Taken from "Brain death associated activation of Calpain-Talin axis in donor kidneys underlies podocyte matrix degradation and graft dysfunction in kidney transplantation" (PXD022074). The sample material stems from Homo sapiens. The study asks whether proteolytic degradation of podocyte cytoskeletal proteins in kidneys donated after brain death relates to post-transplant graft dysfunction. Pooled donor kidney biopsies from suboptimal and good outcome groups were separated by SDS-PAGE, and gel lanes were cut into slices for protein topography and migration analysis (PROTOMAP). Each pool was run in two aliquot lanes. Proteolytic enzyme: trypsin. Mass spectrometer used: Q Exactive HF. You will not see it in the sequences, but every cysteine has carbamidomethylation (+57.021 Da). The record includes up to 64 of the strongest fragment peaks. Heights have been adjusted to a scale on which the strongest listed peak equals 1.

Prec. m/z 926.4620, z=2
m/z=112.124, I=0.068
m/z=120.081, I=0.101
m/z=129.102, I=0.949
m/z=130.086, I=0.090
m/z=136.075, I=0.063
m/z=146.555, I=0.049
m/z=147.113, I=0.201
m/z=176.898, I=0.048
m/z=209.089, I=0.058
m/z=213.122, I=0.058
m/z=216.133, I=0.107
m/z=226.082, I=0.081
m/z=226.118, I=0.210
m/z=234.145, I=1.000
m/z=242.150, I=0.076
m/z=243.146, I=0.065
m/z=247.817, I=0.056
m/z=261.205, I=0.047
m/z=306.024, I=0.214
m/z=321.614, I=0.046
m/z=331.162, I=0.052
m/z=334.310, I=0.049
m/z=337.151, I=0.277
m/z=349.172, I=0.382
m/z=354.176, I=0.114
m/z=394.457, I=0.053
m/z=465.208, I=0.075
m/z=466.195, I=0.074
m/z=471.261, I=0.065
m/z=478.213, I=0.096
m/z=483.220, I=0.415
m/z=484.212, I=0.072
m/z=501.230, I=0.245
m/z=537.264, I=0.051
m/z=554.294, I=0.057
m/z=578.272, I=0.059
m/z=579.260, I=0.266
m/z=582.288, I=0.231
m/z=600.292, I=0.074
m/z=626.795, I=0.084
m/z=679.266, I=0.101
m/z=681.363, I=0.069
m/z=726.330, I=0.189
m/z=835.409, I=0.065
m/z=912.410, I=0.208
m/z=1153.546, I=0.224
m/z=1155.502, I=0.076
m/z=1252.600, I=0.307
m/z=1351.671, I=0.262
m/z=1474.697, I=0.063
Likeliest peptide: ENKEVVLQWFTEN[+0.9840]SK
Reliability: very high, 99%
Close rivals: none in contention
Modifications: deamidation on N13; Chemical formula: C83H126N20O28; Theoretical neutral mass: 1850.9050 Da; Bonds covered: 10 of 14; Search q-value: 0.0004; Protein match: Aminopeptidase N (ANPEP, P15144); Order taken from the database: E1-E4, L7-Q8
Annotation:
234.15	y2
129.10	y1-H2O
483.22	b4-H2O
349.17	y3
579.26	y5
501.23	b4
582.29	b5-H2O
1153.55	y9
912.41	y7
147.11	y1
726.33	y6
354.18	b3-H2O
216.13	y2-H2O
120.08	immonium F
478.21	y4
130.09	y1-NH3
226.08	b2-H2O
242.15	int(LQ)
600.29	b5
681.36	b6-H2O
243.15	int(NK)
331.16	y3-H2O